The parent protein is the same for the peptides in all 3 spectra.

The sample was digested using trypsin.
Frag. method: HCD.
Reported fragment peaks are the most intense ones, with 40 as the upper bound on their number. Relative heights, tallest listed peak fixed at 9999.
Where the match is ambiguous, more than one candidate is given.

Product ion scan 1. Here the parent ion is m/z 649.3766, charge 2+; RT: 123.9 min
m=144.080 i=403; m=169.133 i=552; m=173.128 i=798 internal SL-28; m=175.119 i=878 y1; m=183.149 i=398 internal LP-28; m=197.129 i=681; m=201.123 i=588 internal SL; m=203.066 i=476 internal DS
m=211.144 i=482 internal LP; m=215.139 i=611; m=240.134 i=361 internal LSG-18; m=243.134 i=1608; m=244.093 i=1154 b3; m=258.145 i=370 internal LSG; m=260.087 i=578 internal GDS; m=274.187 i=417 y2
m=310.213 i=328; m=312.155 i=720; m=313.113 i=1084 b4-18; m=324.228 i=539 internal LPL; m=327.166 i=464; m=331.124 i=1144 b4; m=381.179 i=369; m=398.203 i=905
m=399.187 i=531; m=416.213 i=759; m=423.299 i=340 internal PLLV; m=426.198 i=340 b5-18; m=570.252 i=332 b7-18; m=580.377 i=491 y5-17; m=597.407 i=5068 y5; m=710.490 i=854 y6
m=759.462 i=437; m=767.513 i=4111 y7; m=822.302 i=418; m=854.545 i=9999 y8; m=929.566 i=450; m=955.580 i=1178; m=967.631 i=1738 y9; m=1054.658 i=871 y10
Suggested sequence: AGDSLSGLPLLVR
Probability correct: 0.99

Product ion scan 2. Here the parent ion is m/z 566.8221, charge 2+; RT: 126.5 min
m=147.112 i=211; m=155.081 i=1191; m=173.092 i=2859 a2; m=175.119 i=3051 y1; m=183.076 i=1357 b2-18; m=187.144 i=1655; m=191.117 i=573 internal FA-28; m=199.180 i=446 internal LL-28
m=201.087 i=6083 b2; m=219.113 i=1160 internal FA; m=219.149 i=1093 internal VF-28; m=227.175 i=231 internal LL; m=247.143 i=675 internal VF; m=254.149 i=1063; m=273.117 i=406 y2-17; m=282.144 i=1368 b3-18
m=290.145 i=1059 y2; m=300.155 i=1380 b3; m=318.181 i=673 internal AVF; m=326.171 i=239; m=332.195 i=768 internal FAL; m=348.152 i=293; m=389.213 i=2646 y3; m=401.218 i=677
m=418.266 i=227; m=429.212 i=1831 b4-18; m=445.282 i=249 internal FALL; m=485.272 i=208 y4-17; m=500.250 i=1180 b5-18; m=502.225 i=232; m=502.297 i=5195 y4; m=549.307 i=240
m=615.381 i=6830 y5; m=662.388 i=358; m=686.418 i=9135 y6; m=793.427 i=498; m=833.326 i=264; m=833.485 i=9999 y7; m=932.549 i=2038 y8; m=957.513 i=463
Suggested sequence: EAVFALLVDR
Probability correct: 0.99
Likely also present: FEDQATAAAMLMTGIK [z=3] - y1 at 147.112, y4 at 418.266, y5 at 549.307, y6 at 662.388, y7 at 793.427

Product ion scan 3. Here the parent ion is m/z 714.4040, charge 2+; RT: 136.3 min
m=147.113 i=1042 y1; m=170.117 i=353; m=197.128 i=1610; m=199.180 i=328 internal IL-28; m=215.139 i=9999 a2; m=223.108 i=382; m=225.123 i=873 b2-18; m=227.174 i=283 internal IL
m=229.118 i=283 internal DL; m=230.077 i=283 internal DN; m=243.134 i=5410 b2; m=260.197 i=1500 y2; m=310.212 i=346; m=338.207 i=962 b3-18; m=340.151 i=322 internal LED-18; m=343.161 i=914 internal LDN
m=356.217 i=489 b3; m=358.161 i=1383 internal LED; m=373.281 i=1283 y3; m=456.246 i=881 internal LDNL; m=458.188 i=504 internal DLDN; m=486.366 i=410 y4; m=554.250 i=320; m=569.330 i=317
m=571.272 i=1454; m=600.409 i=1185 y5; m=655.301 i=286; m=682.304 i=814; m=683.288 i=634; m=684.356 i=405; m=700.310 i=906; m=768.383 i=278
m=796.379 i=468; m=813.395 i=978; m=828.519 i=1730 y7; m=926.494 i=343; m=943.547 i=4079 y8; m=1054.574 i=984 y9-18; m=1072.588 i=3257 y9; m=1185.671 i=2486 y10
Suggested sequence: EILEDLDNLILK
Probability correct: 0.99

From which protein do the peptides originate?
histidine kinase (B9G79_15510, A0A1Z3NBM1, Bdellovibrio bacteriovorus).

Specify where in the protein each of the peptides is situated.
EILEDLDNLILK (37-48), AGDSLSGLPLLVR (246-258), EAVFALLVDR (512-521).

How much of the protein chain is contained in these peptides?
They account for 35 of the protein's 578 residues (6%).